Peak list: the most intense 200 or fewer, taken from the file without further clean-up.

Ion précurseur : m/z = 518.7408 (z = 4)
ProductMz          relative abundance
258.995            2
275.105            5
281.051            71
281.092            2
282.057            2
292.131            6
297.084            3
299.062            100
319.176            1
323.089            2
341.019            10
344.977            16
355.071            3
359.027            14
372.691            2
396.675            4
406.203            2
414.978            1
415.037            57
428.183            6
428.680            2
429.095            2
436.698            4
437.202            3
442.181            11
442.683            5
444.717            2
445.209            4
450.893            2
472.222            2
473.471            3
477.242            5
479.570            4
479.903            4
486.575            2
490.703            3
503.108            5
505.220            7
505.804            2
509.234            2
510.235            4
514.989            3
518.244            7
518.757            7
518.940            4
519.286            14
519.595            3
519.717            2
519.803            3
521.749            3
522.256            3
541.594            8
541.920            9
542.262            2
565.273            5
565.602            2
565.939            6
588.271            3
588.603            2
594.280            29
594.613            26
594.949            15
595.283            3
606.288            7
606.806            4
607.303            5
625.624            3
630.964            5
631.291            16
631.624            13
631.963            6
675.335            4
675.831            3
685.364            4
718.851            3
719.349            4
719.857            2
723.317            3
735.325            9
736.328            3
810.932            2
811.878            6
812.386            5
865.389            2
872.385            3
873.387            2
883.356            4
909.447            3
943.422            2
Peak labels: 275.105 is b2-17, 292.131 is b2, 319.176 is y3, 406.203 is y4, 428.183 is y8-17(2+), 436.698 is y8(2+), 437.202 is y8(2+) M+1, 472.222 is y9(2+), 477.242 is y5, 479.570 is y14(3+), 479.903 is y14(3+) M+1, 521.749 is y10(2+), 522.256 is y10(2+) M+1, 541.594 is y16(3+), 565.273 is b11(2+), 588.271 is y6-18, 594.280 is y18(3+), 594.613 is y18(3+) M+1, 594.949 is y18(3+) M+2, 595.283 is y18(3+) M+3, 606.288 is y6, 606.806 is y12(2+), 607.303 is y12(2+) M+1, 675.335 is y13(2+), 675.831 is y13(2+) M+1, 718.851 is y14(2+), 719.349 is y14(2+) M+1, 719.857 is y14(2+) M+2, 735.325 is y7, 736.328 is y7 M+1, 811.878 is y16(2+), 812.386 is y16(2+) M+1, 872.385 is y8, 873.387 is y8 M+1, 943.422 is y9
Top hit: YQSAGESHGLVAHEEASSGR (near certain, 99%)
PTMs: none; Elemental formula: C85H130N28O33; Monoisotopic mass: 2070.9355 Da; Explained intensity: 30%; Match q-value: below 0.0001; Protein's organism: Myxococcus xanthus; Measured neutral mass: 2070.934 Da; Order taken from the database: Y1-Q2, S3-A4, G5-E6, G9-L10, S18-R20

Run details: Sample organism: Myxococcus xanthus DK 1622. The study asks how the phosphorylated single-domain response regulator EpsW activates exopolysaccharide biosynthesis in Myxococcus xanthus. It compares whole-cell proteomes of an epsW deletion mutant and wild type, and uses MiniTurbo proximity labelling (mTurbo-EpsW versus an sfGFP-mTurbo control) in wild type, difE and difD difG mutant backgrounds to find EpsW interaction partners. Proteins were digested with trypsin. These are HCD spectra acquired on Orbitrap Exploris 480.